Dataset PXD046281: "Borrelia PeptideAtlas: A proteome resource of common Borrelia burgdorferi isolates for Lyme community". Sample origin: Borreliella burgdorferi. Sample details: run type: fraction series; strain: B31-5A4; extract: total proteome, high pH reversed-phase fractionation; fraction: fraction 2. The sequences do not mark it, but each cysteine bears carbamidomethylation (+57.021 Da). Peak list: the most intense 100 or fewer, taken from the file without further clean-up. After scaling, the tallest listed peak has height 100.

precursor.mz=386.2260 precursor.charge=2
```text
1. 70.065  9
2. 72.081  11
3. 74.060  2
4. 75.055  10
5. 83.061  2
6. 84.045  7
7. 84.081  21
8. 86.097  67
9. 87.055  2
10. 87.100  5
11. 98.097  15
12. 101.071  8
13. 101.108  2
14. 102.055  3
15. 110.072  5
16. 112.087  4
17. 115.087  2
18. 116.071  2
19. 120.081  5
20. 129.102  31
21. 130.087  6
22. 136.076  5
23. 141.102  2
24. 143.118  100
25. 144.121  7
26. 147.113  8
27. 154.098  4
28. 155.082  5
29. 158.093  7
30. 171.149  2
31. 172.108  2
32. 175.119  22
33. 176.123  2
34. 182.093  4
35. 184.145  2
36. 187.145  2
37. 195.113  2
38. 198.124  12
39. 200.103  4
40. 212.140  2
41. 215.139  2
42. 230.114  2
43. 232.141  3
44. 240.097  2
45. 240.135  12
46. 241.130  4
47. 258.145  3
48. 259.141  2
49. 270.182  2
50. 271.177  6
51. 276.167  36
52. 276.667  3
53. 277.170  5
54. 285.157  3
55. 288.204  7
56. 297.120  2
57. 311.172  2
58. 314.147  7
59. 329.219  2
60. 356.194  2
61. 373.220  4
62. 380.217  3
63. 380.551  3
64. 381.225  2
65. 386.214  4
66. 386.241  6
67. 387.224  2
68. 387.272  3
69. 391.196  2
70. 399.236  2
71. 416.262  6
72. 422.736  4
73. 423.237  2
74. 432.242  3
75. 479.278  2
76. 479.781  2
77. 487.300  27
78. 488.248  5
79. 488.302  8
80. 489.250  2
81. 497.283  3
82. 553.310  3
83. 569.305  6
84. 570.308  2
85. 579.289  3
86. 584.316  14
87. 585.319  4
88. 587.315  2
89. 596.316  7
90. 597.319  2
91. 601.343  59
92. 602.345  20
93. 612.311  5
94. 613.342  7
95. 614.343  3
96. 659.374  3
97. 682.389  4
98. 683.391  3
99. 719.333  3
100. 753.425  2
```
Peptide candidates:
#1 [+42.0106]-ELAIAGR: 0.90
Formula: C33H58N10O11
Theoretical neutral mass: 770.4287 Da
Mass error: +11.4 ppm
Backbone bonds with an ion: 4 of 6
Observed mass: 770.437 Da
Order not shown by the fragments: E1-L2, I4-A5
Fragment ions:
175.119 → y1 +R
232.141 → y2 +G
416.262 → y4 +IA
487.300 → y5 +A
158.093 → y1-NH3
399.236 → y4-NH3
84.045 → imm. E-H2O
86.097 → imm. L/I
102.055 → imm. E
112.087 → imm. R-NH3
87.100 → imm. L/I isotope
176.123 → y1 isotope
488.302 → y5 isotope